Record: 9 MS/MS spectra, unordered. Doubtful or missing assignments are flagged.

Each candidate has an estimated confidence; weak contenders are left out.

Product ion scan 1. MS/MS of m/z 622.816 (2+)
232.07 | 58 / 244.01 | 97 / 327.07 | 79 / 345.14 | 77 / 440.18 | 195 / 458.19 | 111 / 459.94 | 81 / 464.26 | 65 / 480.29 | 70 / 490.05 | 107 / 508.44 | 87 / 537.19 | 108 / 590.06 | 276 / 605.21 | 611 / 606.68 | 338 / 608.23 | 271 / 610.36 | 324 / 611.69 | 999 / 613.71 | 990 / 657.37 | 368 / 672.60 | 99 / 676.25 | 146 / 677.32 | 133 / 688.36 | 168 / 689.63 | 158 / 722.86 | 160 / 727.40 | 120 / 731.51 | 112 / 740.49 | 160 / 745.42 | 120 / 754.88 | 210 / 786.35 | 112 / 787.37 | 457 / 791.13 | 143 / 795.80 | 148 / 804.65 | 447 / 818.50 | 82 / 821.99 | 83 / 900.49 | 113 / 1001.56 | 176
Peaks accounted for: 688.36 [y6], 787.37 [y7], 900.49 [y8], 1001.56 [y9], 244.01 [b2], 345.14 [b3], 458.19 [b4], 327.07 [b3-H2O], 440.18 [b4-H2O], 613.71 [parent-H2O^2]
Proposed sequence: DQTIVDPFSSK(+8.01) (0.99)
Formula: C48[13C]6H85N11[15N]2O20

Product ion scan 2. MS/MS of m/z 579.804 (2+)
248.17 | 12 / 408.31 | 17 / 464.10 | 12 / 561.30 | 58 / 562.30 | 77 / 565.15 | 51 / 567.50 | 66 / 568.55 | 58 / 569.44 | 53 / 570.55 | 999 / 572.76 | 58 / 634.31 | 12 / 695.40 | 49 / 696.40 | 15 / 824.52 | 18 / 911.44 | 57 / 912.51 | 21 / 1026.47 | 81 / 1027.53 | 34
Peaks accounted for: 408.31 [y3], 695.40 [y6], 911.44 [y8], 1026.47 [y9], 248.17 [b2], 565.15 [b5], 570.55 [parent-H2O^2], 696.40 [y6 isotope], 912.51 [y8 isotope], 1027.53 [y9 isotope]
Proposed sequence: K(+4.03)DSETGENIR(+6.02) (0.99)
Formula: C39[13C]6H73[2H]4N15O20

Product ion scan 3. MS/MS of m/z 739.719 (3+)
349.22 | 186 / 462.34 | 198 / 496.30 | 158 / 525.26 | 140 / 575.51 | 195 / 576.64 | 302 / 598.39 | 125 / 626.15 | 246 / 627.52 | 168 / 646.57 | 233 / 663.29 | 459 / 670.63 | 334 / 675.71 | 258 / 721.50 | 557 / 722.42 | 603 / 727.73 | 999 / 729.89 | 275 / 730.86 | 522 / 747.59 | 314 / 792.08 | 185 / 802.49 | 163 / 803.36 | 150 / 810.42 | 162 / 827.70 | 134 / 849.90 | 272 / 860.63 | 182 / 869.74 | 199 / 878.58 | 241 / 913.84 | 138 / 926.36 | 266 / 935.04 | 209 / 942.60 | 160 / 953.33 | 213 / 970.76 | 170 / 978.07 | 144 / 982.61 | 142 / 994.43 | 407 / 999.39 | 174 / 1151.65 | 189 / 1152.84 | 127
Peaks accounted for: 349.22 [y3], 462.34 [y4], 575.51 [y5], 747.59 [y7], 860.63 [y8], 994.43 [y18^2], 663.29 [y18^3], 926.36 [b8], 878.58 [b16^2], 935.04 [b17^2], 970.76 [b18^2], 496.30 [b5-NH3], 670.63 [b12-H2O^2], 646.57 [y6 or y12^2]
Proposed sequence: ETPGQHFEGLNM(+15.99)LTALLAPR(+6.02) (0.80); alternatively ETP(+15.99)GQHFEGLNMLTALLAPR(+6.02) (0.05)

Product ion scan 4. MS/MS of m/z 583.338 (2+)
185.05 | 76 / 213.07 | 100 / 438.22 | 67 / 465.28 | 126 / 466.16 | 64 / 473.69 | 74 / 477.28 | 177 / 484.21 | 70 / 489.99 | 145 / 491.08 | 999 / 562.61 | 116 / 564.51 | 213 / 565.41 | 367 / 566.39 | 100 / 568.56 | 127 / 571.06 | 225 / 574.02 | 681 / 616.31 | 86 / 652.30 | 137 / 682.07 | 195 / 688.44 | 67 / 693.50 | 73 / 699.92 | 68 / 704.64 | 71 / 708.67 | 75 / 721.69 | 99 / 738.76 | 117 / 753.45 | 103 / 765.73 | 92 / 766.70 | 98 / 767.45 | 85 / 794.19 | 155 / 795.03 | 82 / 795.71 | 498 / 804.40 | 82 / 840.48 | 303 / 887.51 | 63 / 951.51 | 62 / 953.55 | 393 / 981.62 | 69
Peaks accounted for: 438.22 [y3], 652.30 [y5], 753.45 [y6], 840.48 [y7], 953.55 [y8], 477.28 [y8^2], 213.07 [b2], 185.05 [a2], 574.02 [parent-H2O^2]
Proposed sequence: VLISTDVWAR(+6.02) (0.99)
Formula: C47[13C]6H86N14O15

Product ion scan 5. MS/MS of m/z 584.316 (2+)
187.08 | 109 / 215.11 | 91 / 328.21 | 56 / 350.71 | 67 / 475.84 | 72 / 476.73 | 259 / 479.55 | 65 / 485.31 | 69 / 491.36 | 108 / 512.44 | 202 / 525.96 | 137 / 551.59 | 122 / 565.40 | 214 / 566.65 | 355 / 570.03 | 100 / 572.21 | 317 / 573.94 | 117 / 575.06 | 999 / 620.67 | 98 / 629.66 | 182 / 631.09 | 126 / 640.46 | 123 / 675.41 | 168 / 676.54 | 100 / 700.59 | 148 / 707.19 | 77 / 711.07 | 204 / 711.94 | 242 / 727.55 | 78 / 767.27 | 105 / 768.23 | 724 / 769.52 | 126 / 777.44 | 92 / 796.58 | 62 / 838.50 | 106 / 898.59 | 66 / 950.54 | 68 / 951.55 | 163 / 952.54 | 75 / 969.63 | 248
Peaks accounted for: 640.46 [y5], 769.52 [y6], 898.59 [y7], 969.63 [y8], 485.31 [y8^2], 951.55 [y8-H2O], 525.96 [y9-H2O^2], 575.06 [parent-H2O^2]
Proposed sequence: VVAEELENVR(+10.01) (0.75)

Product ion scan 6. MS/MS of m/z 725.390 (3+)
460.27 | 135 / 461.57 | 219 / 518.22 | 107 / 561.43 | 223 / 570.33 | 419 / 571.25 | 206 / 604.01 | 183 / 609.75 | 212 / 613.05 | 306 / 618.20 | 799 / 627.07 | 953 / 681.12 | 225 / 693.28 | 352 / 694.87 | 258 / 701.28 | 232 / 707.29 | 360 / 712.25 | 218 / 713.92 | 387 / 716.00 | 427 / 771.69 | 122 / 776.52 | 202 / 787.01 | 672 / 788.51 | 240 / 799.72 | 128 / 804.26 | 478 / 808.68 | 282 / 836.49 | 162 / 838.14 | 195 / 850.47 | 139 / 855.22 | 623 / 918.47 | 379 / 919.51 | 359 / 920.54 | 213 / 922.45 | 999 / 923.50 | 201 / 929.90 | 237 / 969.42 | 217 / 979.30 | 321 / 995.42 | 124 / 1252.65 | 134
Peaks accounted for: 922.45 [y8], 518.22 [y9^2], 694.87 [y12^2], 570.33 [b10^2], 1252.65 [b11], 627.07 [b11^2], 969.42 [b17^2], 836.49 [y15-H2O^2], 561.43 [b10-H2O^2], 838.14 [b15-H2O^2], 923.50 [y8 isotope]
Proposed sequence: FSHLTSLPQQLPSQQLMSK(+4.03) (0.60)

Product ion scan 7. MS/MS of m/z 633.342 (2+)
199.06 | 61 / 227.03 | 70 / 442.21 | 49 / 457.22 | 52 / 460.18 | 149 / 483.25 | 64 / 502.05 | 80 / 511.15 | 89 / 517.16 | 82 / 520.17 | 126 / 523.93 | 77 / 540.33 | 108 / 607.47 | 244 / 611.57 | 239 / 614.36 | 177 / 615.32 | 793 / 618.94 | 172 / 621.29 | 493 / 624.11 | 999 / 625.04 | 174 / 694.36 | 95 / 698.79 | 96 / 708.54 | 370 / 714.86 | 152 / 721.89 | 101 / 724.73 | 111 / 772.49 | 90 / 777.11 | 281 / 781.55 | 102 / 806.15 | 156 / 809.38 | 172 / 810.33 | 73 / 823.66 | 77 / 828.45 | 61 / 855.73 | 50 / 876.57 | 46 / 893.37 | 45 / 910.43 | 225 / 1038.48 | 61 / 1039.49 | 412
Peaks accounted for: 460.18 [y3], 607.47 [y4], 708.54 [y5], 809.38 [y6], 910.43 [y7], 1039.49 [y8], 520.17 [y8^2], 227.03 [b2], 457.22 [b4], 442.21 [y3-H2O], 893.37 [y7-NH3], 540.33 [b5-H2O], 199.06 [a2], 624.11 [parent-H2O^2], 810.33 [y6 isotope]
Proposed sequence: ILETTTFFQR(+10.01) (0.99)
Formula: C52[13C]6H90N10[15N]4O17

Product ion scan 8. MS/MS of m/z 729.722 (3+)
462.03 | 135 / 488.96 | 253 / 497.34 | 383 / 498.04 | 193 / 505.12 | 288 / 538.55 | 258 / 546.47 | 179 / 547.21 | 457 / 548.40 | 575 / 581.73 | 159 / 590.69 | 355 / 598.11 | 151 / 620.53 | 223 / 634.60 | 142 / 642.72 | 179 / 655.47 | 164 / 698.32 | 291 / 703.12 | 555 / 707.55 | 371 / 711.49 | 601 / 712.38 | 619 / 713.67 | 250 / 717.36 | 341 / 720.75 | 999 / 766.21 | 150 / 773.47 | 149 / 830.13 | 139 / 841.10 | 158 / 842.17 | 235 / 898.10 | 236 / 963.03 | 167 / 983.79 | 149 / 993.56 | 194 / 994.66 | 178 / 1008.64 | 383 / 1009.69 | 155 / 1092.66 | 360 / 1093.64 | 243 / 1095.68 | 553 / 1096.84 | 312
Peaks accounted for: 620.53 [y5], 1008.64 [y8], 505.12 [y8^2], 1095.68 [y9], 548.40 [y9^2], 598.11 [y10^2], 462.03 [b9^2], 993.56 [b10], 497.34 [b10^2], 1092.66 [b11], 547.21 [b11^2], 590.69 [b12^2], 720.75 [b14^2], 898.10 [b17^2], 711.49 [b14-H2O^2], 1009.69 [y8 isotope], 1093.64 [b11 isotope], 1096.84 [y9 isotope]
Proposed sequence: LGHVVMGNNAVSPYQQVIEK(+4.03) (0.90)
Formula: C96H151[2H]4N27O29S

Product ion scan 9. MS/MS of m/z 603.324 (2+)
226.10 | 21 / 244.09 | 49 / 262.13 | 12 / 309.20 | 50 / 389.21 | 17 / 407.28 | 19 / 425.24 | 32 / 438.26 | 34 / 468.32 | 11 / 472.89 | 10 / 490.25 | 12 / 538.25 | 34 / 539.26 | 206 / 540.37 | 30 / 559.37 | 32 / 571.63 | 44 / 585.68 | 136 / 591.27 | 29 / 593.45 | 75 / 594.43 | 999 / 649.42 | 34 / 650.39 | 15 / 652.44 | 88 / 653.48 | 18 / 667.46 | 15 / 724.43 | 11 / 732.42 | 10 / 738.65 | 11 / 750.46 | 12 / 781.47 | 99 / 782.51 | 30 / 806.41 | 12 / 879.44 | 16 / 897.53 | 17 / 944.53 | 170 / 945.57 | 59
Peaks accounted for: 309.20 [y2], 438.26 [y3], 539.26 [y4], 652.44 [y5], 781.47 [y6], 944.53 [y7], 425.24 [b3], 897.53 [b7], 244.09 [b2-H2O], 407.28 [b3-H2O], 649.42 [b5-H2O], 750.46 [b6-H2O], 594.43 [parent-H2O^2], 540.37 [y4 isotope], 653.48 [y5 isotope], 782.51 [y6 isotope], 945.57 [y7 isotope]
Proposed sequence: EK(+4.03)YEITEQR(+6.02) (0.99)
Formula: C45[13C]6H78[2H]4N14O19

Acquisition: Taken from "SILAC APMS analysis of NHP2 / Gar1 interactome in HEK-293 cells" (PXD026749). Derived from Homo sapiens. Affinity purification coupled to triple SILAC quantification was used to map the interactomes of the box H/ACA RNP core proteins NHP2 and GAR1 in human cells, to identify assembly intermediates and associated factors. GFP-tagged baits were induced for 3 h in stable cell lines, and GFP-Trap immunoprecipitates from differently labelled control and bait cells were pooled and analysed together. Triple SILAC (K0R0 control, K4R6 GFP-NHP2, K8R10 GFP-GAR1) HEK293 Flp-In T-REx cells; GFP-Trap IP, pooled beads, SDS elution, SDS-PAGE, 10 gel slices, in-gel trypsin digestion; nanoLC-MS/MS on LTQ Orbitrap Elite with CID ion-trap MS/MS. Proteolysis: trypsin. Instrument | LTQ Orbitrap Elite. MS2 resolution: low (0.5 m/z tolerance).